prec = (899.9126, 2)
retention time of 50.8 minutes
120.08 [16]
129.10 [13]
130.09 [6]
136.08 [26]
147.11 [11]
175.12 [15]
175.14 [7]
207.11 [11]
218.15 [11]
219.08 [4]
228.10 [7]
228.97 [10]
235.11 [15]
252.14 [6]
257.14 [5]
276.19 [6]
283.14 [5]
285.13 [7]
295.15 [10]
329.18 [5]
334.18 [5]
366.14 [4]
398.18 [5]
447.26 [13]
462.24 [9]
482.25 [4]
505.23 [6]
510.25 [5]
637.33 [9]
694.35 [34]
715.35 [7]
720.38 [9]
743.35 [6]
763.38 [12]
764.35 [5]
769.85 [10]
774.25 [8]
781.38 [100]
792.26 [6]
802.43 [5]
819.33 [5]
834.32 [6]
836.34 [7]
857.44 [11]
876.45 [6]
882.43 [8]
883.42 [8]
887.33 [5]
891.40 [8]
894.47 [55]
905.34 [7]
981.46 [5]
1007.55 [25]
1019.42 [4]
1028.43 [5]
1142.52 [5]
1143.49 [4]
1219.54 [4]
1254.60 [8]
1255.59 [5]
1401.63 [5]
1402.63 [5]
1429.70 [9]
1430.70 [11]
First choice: YPHFC[+57.0215]ITC[+57.0215]PLYEAK - 0.90
Elemental formula: C83H119N19O22S2
Share of listed intensity explained: 22%
Residues whose order the peaks leave open: Y1-P2, C5-I6, T7-C8, P9-L10, Y11-E12
Labelled peaks:
- Y immonium, 136.08
- F immonium, 120.08
- y1-H2O, 129.10
- y1, 147.11
- y2, 218.15
- y12(2+), 769.85
- y6, 720.38
- y10, 1254.60
- precursor-NH3(2+), 891.40
- y1-NH3, 130.09
- y11 13C, 1402.63
- b3, 398.18
- y8, 981.46
- y3-H2O, 329.18
- y4, 510.25
- y11, 1401.63

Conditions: Conditions of this sample: organism: Metallosphaera javensis; material: whole cells; treatment: none (host monoculture). enzyme=trypsin. MS instrument: Orbitrap Exploris 480 | fragmentation: HCD.